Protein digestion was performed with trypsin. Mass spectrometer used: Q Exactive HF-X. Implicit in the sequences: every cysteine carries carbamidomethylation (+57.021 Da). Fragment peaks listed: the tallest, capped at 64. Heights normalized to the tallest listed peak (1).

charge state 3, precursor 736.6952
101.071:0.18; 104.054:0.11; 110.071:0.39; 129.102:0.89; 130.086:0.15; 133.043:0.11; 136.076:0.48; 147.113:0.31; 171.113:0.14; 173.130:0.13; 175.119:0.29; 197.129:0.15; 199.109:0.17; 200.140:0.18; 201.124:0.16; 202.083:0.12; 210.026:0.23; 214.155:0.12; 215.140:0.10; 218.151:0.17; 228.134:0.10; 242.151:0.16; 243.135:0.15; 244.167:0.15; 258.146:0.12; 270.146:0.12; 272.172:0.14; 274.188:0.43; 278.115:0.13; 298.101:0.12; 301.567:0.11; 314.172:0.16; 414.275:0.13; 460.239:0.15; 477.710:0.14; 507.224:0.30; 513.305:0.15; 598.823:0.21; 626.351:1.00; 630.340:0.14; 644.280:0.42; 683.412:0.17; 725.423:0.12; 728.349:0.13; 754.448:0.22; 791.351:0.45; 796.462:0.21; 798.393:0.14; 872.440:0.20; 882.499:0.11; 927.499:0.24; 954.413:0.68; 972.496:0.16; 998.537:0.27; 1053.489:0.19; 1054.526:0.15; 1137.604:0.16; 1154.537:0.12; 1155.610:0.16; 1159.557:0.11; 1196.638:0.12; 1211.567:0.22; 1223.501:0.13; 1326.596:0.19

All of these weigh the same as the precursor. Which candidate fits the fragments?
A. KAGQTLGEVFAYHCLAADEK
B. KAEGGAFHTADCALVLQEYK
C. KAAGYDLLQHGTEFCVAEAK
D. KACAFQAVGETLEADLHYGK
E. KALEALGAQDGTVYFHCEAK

Choice E (KALEALGAQDGTVYFHCEAK). Per candidate, the matched b and y ions number 2 for A, 3 for B, 3 for C, 2 for D and 17 for E.

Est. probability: 99%
Ion assignments: {"imm(Q)": 101.07, "imm(H)": 110.07, "y1-H2O": 129.10, "y1-NH3": 130.09, "imm(C(cam))": 133.04, "imm(Y)": 136.08, "y1": 147.11, "internal LG": 171.11, "b2": 200.14, "y2-NH3": 201.12, "internal LE-CO": 215.14, "y2": 218.15, "internal ALG": 242.15, "internal LE": 243.14, "internal GTV": 258.15, "internal ALE": 314.17, "y7++": 477.71, "y4": 507.22, "b5": 513.31, "y5": 644.28, "b7": 683.41, "b8": 754.45, "y6": 791.35, "b9": 882.50, "y7": 954.41, "y8": 1053.49, "b12-H2O": 1137.60, "y9": 1154.54, "b12": 1155.61, "y10": 1211.57, "y11": 1326.60}
Further peaks fit a co-eluting peptide: YNPTAMAVPPSTPK (2+), giving y2 244.17, b2 278.12, y6 626.35, y7 725.42, y8 796.46, y9 927.50, y10 998.54, y12 1196.64